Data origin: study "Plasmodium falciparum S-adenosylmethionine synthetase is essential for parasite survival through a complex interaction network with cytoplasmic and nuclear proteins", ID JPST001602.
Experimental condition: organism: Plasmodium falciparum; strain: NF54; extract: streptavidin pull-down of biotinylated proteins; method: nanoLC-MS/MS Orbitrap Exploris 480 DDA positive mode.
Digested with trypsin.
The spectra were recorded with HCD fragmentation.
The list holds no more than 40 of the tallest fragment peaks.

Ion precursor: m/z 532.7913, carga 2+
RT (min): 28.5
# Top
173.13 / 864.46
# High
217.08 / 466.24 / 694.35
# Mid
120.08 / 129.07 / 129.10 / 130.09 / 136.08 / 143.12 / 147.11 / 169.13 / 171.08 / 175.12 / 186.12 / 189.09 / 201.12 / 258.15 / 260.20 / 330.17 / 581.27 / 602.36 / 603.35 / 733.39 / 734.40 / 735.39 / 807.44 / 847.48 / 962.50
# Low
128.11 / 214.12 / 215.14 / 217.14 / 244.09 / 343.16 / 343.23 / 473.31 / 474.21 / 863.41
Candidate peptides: {"SIGLIDAGYR": "confident"}
Modifications: none | Formula: C47H77N13O15 | Calculated monoisotopic mass: 1063.5662 Da | Mass error: +1.7 ppm | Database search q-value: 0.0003 | Precursor neutral mass: 1063.568 Da | Order not shown by the fragments: S1-I2, A7-Y9
Annotated peaks: y1 = 175.12; y4 = 466.24; y5 = 581.27; y6 = 694.35; y7 = 807.44; y8 = 864.46; b2 = 201.12; b3 = 258.15; a2 = 173.13; int AG = 129.07; int DAG = 244.09; imm(Y) = 136.08